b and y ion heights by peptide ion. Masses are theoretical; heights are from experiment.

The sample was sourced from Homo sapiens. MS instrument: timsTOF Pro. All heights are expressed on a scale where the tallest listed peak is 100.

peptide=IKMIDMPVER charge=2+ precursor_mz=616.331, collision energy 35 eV
373.227		76.22 <b3>
500.283		67.24 <y4>
631.323		100.00 <y5>
746.350		44.26 <y6>
859.434		87.70 <y7>
990.475		43.43 <y8>

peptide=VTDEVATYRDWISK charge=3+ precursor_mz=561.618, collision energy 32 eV
445.193		50.34 <b4>
570.296		94.82 <y9²⁺>
684.351		35.47 <y11²⁺>
741.865		100.00 <y12²⁺>
792.389		45.80 <y13²⁺>
804.436		25.17 <y6>
1139.584		30.32 <y9>
1238.653		13.55 <y10>

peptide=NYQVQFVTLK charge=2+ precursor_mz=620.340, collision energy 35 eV
278.114		100.00 <b2>
361.245		69.82 <y3>
406.172		88.87 <b3>
607.381		90.48 <y5>
735.440		70.65 <y6>
834.508		50.78 <y7>
962.567		30.15 <y8>

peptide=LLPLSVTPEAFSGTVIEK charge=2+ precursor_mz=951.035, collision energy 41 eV
324.228		100.00 <b3>
488.308		89.40 <y4>
524.344		51.76 <b5>
623.413		95.31 <b6>
724.460		45.87 <b7>
733.409		76.46 <y7>
950.556		90.58 <b9>
951.515		72.95 <y9>
1080.557		91.75 <y10>
1177.610		64.70 <y11>
1278.658		42.36 <y12>
1377.726		85.89 <y13>

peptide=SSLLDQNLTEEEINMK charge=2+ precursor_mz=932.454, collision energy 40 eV
288.155		63.87 <b3>
392.196		96.34 <y3>
401.239		28.78 <b4>
505.280		36.13 <y4>
516.266		26.17 <b5>
634.323		100.00 <y5>
644.325		42.92 <b6>
758.368		28.78 <b7>
763.365		40.84 <y6>
871.452		20.42 <b8>
892.408		39.79 <y7>
993.456		27.76 <y8>
1101.542		30.37 <b10>
1106.540		29.83 <y9>
1220.583		34.03 <y10>
1348.641		5.76 <y11>

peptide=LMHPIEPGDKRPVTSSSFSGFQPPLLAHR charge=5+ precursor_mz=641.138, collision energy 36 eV
312.178		62.74 <y2>
353.722		72.41 <y6²⁺>
382.191		51.71 <b3>
383.215		71.73 <y3>
402.248		42.75 <y7²⁺>
496.299		46.90 <y4>
592.328		35.86 <b5>
609.383		63.43 <y5>
706.436		100.00 <y6>
721.370		68.26 <b6>
803.489		49.66 <y7>
873.454		44.14 <b16²⁺>
990.471		6.21 <b9>
990.504		13.10 <b18²⁺>
1571.836		14.48 <b14>

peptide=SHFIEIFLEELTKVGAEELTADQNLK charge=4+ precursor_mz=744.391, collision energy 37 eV
372.167		53.86 <b3>
494.269		98.58 <b8²⁺>
614.293		81.10 <b5>
616.312		31.47 <y11²⁺>
617.325		38.45 <y5>
679.853		51.76 <b11²⁺>
688.362		70.61 <y6>
727.377		60.84 <b6>
730.377		46.85 <b12²⁺>
789.410		100.00 <y7>
808.928		93.02 <y15²⁺>
874.446		30.76 <b7>
902.494		13.28 <y8>
907.988		87.40 <b16²⁺>
929.991		51.76 <y17²⁺>
994.513		44.07 <y18²⁺>
1037.031		39.16 <b18²⁺>
1245.615		38.45 <b10>

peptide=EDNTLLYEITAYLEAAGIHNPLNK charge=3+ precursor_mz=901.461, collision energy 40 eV
261.156		33.98 <y2>
359.120		100.00 <b3>
460.167		35.96 <b4>
471.293		35.96 <y4>
573.251		49.27 <b5>
638.854		63.53 <y12²⁺>
686.336		46.31 <b6>
722.394		29.57 <y6>
755.904		66.99 <y14²⁺>
806.428		35.47 <y15²⁺>
892.500		4.43 <y8>
927.491		52.69 <y17²⁺>
1009.023		33.98 <y18²⁺>
1034.574		47.78 <y10>
1065.565		47.29 <y19²⁺>
1122.107		46.80 <y20²⁺>
1276.701		42.36 <y12>

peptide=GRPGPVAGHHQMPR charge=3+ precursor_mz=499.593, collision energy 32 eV
272.172		58.40 <y2>
334.668		76.81 <y5²⁺>
403.198		64.79 <y6²⁺>
403.212		100.00 <y3>
465.257		45.61 <b5>
531.271		87.21 <y4>
668.330		28.81 <y5>
692.384		62.40 <b8>
805.389		40.80 <y6>
829.443		72.80 <b9>

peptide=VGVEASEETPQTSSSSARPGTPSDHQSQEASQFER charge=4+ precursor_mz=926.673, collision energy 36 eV
456.245		100.00 <b5>
543.277		62.50 <b6>
672.320		34.08 <b7>
737.358		78.42 <y6>
801.362		23.86 <b8>
866.400		39.77 <y7>
902.410		51.12 <b9>
1209.549		88.62 <y10>

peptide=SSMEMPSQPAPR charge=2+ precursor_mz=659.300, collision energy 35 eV
272.172		62.11 <y2>
435.154		43.95 <b4>
440.262		50.00 <y4>
568.320		61.38 <y5>
655.352		76.51 <y6>
752.405		100.00 <y7>
883.445		56.84 <y8>
1012.488		39.40 <y9>
1143.529		6.82 <y10>

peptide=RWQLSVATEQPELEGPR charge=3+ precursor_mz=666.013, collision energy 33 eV
329.193		50.39 <y3>
336.185		30.37 <b5²⁺>
385.719		36.30 <b6²⁺>
399.211		77.78 <y7²⁺>
458.236		63.72 <y4>
471.246		45.19 <b3>
571.320		31.86 <y5>
584.330		14.07 <b4>
671.362		49.63 <b5>
700.362		71.09 <y6>
770.431		68.16 <b6>
797.415		100.00 <y7>
841.468		48.14 <b7>
925.474		72.61 <y8>
942.516		28.15 <b8>
1054.516		42.97 <y9>
1071.558		6.67 <b9>
1155.564		68.90 <y10>
1199.617		41.48 <b10>
1226.601		50.39 <y11>